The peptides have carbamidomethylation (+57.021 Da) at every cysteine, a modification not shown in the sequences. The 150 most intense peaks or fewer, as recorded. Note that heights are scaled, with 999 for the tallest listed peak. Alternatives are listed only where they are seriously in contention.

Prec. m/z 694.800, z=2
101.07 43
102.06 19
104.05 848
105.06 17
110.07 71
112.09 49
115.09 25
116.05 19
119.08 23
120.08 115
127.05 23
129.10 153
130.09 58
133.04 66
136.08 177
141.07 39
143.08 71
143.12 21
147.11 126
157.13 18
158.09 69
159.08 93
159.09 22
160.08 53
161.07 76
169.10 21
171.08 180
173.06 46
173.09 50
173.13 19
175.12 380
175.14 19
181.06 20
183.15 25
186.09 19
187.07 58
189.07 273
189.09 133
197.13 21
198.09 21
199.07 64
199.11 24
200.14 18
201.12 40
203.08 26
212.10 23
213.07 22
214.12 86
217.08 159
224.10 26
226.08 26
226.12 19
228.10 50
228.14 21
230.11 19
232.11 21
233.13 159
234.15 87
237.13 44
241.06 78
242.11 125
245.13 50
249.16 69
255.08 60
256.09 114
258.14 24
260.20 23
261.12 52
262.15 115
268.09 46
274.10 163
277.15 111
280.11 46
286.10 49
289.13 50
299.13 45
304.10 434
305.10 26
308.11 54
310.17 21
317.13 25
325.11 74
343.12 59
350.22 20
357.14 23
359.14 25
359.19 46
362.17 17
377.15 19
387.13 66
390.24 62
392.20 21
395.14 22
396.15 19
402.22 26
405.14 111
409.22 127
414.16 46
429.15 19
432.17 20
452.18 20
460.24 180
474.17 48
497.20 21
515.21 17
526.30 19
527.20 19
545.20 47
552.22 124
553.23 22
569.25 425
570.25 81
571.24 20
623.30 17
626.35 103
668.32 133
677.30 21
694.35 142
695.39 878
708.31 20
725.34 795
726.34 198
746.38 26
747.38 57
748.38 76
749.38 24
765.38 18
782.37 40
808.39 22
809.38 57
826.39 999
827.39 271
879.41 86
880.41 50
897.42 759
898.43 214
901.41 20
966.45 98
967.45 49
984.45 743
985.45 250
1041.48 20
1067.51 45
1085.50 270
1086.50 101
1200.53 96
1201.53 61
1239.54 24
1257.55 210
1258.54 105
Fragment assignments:
175.12 → y1
262.15 → y2
409.22 → y3
569.25 → y4
668.32 → y5
725.34 → y6
826.39 → y7
897.42 → y8
984.45 → y9
1085.50 → y10
1200.53 → y11
1257.55 → y12
189.07 → b2
304.10 → b3
405.14 → b4
158.09 → y1-NH3
245.13 → y2-NH3
392.20 → y3-NH3
552.22 → y4-NH3
708.31 → y6-NH3
879.41 → y8-H2O
966.45 → y9-H2O
1239.54 → y12-H2O
387.13 → b4-H2O
474.17 → b5-H2O
545.20 → b6-H2O
161.07 → a2
377.15 → a4
141.07 → internal SA-H2O
159.08 → internal SA
171.08 → internal TS-H2O
173.06 → internal GD
173.09 → internal AT
189.09 → internal TS
199.07 → internal DT-H2O
212.10 → internal ATG-H2O
217.08 → internal DT
230.11 → internal ATG
256.09 → internal GDT-H2O
258.14 → internal TGV
274.10 → internal GDT
280.11 → internal CF-CO
308.11 → internal CF
317.13 → internal GVC
395.14 → internal CFS
104.05 → Imm-M
112.09 → Imm-R-NH3
120.08 → Imm-F
133.04 → Imm-C(cam)
105.06 → Imm-M iso1
305.10 → b3 iso1
553.23 → y4-NH3 iso1
570.25 → y4 iso1
726.34 → y6 iso1
827.39 → y7 iso1
880.41 → y8-H2O iso1
898.43 → y8 iso1
967.45 → y9-H2O iso1
985.45 → y9 iso1
1086.50 → y10 iso1
1201.53 → y11 iso1
1258.54 → y12 iso1
Likeliest peptide: MGDTSATGVCFSR (confident, 99%)
Mods: only the fixed ones; Matched intensity: 68%; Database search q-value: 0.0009; Neutral mass: 1387.585 Da; Specificity: one end was not made by the enzyme

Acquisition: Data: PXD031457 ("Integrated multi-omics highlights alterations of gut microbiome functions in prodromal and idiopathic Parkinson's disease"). Fecal proteins reduced (DTT), alkylated (iodoacetamide), SP3 bead clean-up, trypsin digestion, two peptide elution fractions; nanoLC on Acclaim PepMap C18 coupled via TriVersa NanoMate to Q Exactive HF, full MS 350-1550 m/z at 120,000 resolution, label-free. For digestion, trypsin was used. These spectra were measured on Q Exactive HF.